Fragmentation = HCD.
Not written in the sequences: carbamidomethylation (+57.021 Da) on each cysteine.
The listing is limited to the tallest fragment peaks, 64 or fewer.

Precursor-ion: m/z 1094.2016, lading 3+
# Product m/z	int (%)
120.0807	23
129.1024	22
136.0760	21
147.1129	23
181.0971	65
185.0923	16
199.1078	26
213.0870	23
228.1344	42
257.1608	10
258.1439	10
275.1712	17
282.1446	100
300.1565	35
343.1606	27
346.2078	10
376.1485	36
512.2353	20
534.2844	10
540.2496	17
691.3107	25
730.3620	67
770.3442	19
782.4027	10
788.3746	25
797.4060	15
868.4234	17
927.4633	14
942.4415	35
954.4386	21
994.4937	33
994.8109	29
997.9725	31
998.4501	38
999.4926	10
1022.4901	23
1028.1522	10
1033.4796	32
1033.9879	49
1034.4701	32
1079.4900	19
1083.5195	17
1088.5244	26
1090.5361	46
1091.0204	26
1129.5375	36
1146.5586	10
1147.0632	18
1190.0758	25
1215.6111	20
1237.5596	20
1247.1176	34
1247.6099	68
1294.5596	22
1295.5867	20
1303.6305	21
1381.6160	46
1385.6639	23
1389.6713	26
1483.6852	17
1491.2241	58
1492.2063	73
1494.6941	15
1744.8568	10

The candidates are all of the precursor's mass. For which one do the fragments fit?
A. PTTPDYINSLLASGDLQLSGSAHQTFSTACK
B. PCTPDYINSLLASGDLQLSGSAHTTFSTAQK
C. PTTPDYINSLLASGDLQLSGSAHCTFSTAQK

C; PTTPDYINSLLASGDLQLSGSAHCTFSTAQK.

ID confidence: confident, 99%
Assigned peaks: imm(F) (120.0807), y1-H2O (129.1024), imm(Y) (136.0760), y1 (147.1129), b2-H2O (181.0971), int(PD-CO) (185.0923), b2 (199.1078), int(PD) (213.0870), int(IN) (228.1344), y2-H2O (257.1608), y2-NH3 (258.1439), y2 (275.1712), b3-H2O (282.1446), b3 (300.1565), y3 (346.2078), int(PDY) (376.1485), b5 (512.2353), y5 (534.2844), y9(2+) (540.2496), y13(2+) (691.3107), y7 (782.4027), b7 (788.3746), y16(2+) (868.4234), y8 (942.4415), y18(2+) (954.4386), y19(2+) (997.9725), y20(2+) (1033.4796), y20(2+) iso1 (1033.9879), y9 (1079.4900), precursor-NH3(3+) (1088.5244), y22(2+) (1146.5586), y22(2+) iso1 (1147.0632), y23(2+) (1190.0758), b11 (1215.6111), y11 (1237.5596), y24(2+) (1247.1176), y24(2+) iso1 (1247.6099), y12 (1294.5596), y25(2+) (1303.6305), y13 (1381.6160), y28(2+) (1491.2241), y14 (1494.6941)